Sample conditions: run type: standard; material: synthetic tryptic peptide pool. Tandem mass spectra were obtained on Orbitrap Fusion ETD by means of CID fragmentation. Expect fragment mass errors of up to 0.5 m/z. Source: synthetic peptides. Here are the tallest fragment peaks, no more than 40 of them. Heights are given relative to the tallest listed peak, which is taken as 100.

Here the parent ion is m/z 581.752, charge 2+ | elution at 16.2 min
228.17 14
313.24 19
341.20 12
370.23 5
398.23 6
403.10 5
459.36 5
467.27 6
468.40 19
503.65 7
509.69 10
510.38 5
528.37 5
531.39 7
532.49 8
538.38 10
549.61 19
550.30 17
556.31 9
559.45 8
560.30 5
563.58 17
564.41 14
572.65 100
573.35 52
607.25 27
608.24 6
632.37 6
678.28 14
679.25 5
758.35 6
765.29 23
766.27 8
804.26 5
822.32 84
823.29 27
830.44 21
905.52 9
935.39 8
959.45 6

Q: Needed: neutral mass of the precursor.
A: 1161.489 Da. Working: subtract the proton mass 1.00728 from the m/z, then multiply by 2.

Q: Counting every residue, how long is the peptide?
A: 12 residues long.

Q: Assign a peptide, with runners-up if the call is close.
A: VGAIGSAGM[Oxidation]SHC[Carbamidomethyl]
Estimated confidence: 0.99

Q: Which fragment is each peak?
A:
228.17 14 b3
313.24 19 a4
341.20 12 b4
370.23 5 a5
398.23 6 b5
403.10 5 y3
459.36 5 y9-18^2
467.27 6 b6-18
468.40 19 y9^2
503.65 7 y10^2
509.69 10 unknown
510.38 5 unknown
528.37 5 a7
531.39 7 unknown
532.49 8 y11^2
538.38 10 b7-18
549.61 19 unknown
550.30 17 y4
556.31 9 b7
559.45 8 unknown
560.30 5 unknown
563.58 17 unknown
564.41 14 unknown
572.65 100 precursor-18^2
573.35 52 unknown
607.25 27 y5
608.24 6 y5 iso1
632.37 6 unknown
678.28 14 y6
679.25 5 y6 iso1
758.35 6 unknown
765.29 23 y7
766.27 8 y7 iso1
804.26 5 y8-18
822.32 84 y8
823.29 27 y8 iso1
830.44 21 unknown
905.52 9 unknown
935.39 8 y9
959.45 6 unknown